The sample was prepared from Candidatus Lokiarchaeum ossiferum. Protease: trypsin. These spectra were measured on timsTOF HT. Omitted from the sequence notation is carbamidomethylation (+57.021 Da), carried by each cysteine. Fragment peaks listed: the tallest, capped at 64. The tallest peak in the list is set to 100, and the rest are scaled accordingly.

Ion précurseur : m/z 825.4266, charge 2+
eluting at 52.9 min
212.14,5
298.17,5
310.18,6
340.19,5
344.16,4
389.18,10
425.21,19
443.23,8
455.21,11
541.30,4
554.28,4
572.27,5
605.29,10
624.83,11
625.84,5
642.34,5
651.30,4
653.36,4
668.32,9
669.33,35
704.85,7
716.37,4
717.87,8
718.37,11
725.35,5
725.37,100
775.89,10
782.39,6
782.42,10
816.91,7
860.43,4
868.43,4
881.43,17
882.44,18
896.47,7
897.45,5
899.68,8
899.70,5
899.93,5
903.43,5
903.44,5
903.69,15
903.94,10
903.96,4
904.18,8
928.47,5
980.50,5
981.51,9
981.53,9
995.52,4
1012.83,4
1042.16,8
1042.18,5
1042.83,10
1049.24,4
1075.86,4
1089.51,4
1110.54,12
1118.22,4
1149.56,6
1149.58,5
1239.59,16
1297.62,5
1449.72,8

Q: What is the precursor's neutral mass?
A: First m/z − 1.00728, then × 2: 1648.839 Da.

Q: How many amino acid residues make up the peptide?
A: Residues: 14.

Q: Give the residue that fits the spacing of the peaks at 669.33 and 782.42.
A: They sit 113.09 apart, and that matches leucine or isoleucine (L/I) (residue mass 113.08).

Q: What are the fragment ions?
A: 310.18 y_2, 425.21 y_3, 572.27 y_4, 669.33 y_5, 782.42 y_6, 896.47 y_7, 995.52 y_8, 1110.54 y_9, 1239.59 y_10, 1449.72 y_12, 725.37 y_12²⁺, 775.89 y_13²⁺, 298.17 b_3, 868.43 b_8, 981.53 b_9, 668.32 y_11-NH3²⁺, 716.37 y_12-H2O²⁺, 816.91 parent-NH3²⁺, 340.19 internal-PIE, 554.28 internal-PIEDV

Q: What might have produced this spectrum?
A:
1. VTPIEDVNIPFDYK | 99%

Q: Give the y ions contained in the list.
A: y2, y3, y4, y5, y6, y7, y8, y9, y10, y12 and y13.

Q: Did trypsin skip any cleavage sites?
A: No missed sites.